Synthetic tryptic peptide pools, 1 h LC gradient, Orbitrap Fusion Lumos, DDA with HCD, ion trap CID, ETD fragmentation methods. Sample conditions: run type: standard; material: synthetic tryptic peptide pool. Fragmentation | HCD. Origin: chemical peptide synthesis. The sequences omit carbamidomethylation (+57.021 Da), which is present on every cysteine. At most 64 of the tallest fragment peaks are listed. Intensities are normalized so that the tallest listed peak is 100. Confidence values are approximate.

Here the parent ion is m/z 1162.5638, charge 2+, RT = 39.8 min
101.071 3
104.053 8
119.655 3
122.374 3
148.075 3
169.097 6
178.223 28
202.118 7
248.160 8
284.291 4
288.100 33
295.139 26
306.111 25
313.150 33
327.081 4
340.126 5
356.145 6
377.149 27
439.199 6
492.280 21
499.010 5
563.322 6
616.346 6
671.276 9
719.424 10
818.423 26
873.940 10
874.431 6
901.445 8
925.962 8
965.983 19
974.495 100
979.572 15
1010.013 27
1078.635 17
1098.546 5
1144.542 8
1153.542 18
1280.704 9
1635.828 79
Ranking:
- SSMAPSQPEESDVFLRAPFTK | 99%
Theoretical neutral mass: 2323.1154 Da | Share of listed intensity explained: 85% | Backbone bonds with an ion: 11 of 20 | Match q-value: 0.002
Peak identities:
mz,ion
101.07,immonium Q
104.05,immonium M
169.10,internal-AP
248.16,y2
288.10,b3-H2O
295.14,internal-PSQ-H2O
306.11,b3
313.15,internal-PSQ
356.15,internal-PEE
377.15,b4
492.28,y4
563.32,y5
671.28,b7-H2O
719.42,y6
818.42,y14²⁺
873.94,y15-NH3²⁺
874.43,y15-NH3²⁺ 13C
925.96,y16²⁺
965.98,y17-NH3²⁺
974.50,y17²⁺
979.57,y8
1010.01,y18²⁺
1078.64,y9
1153.54,prec-H2O²⁺
1280.70,y11
1635.83,y14